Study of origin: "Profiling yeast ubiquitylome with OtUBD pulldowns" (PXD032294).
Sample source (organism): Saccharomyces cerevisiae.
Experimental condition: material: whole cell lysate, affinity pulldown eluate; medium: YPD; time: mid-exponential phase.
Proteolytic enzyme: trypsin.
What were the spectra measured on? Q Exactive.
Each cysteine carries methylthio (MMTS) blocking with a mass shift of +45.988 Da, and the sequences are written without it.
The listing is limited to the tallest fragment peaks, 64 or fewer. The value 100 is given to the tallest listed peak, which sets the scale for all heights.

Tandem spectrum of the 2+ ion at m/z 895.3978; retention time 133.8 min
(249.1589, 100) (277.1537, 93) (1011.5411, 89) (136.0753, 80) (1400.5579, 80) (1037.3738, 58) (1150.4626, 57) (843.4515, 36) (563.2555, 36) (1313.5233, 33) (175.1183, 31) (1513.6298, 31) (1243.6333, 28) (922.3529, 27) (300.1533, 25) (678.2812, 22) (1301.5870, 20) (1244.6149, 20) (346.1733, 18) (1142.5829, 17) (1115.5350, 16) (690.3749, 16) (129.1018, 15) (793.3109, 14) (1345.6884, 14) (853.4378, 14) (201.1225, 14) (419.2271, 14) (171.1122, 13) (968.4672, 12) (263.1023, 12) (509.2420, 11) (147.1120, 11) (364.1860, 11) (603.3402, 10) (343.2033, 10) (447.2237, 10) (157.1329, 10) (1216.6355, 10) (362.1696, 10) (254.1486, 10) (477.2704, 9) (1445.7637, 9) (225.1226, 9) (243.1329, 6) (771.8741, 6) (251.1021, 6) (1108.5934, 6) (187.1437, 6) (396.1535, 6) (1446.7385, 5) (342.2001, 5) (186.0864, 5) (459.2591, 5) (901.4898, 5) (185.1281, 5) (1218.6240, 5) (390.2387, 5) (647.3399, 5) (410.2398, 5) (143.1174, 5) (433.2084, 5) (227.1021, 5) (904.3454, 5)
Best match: YLISYIDEDDWSDR (confidence 99%)
PTMs: none
Bonds covered: 10 of 13
Protein's organism: Saccharomyces cerevisiae
Order not fixed by the main ion series: Y1-L2, W11-D13
Peak annotations:
(249.1589, 100)[a2] (277.1537, 93)[b2] (1011.5411, 89)[unassigned] (136.0753, 80)[immonium Y] (1400.5579, 80)[y11] (1037.3738, 58)[y8] (1150.4626, 57)[y9] (843.4515, 36)[unassigned] (563.2555, 36)[y4] (1313.5233, 33)[y10] (175.1183, 31)[y1] (1513.6298, 31)[y12] (1243.6333, 28)[unassigned] (922.3529, 27)[y7] (300.1533, 25)[unassigned] (678.2812, 22)[y5] (1301.5870, 20)[unassigned] (1244.6149, 20)[unassigned] (346.1733, 18)[int. ISY-H2O] (1142.5829, 17)[unassigned] (1115.5350, 16)[unassigned] (690.3749, 16)[unassigned] (129.1018, 15)[unassigned] (793.3109, 14)[y6] (1345.6884, 14)[unassigned] (853.4378, 14)[unassigned] (201.1225, 14)[int. IS] (419.2271, 14)[unassigned] (171.1122, 13)[unassigned] (968.4672, 12)[unassigned] (263.1023, 12)[unassigned] (509.2420, 11)[unassigned] (147.1120, 11)[unassigned] (364.1860, 11)[int. ISY] (603.3402, 10)[unassigned] (343.2033, 10)[unassigned] (447.2237, 10)[unassigned] (157.1329, 10)[unassigned] (1216.6355, 10)[unassigned] (362.1696, 10)[unassigned] (254.1486, 10)[unassigned] (477.2704, 9)[b4] (1445.7637, 9)[unassigned] (225.1226, 9)[unassigned] (243.1329, 6)[unassigned] (771.8741, 6)[unassigned] (251.1021, 6)[int. SY] (1108.5934, 6)[unassigned] (187.1437, 6)[unassigned] (396.1535, 6)[unassigned] (1446.7385, 5)[unassigned] (342.2001, 5)[unassigned] (186.0864, 5)[unassigned] (459.2591, 5)[b4-H2O] (901.4898, 5)[unassigned] (185.1281, 5)[unassigned] (1218.6240, 5)[unassigned] (390.2387, 5)[b3] (647.3399, 5)[unassigned] (410.2398, 5)[unassigned] (143.1174, 5)[unassigned] (433.2084, 5)[unassigned] (227.1021, 5)[unassigned] (904.3454, 5)[y7-H2O]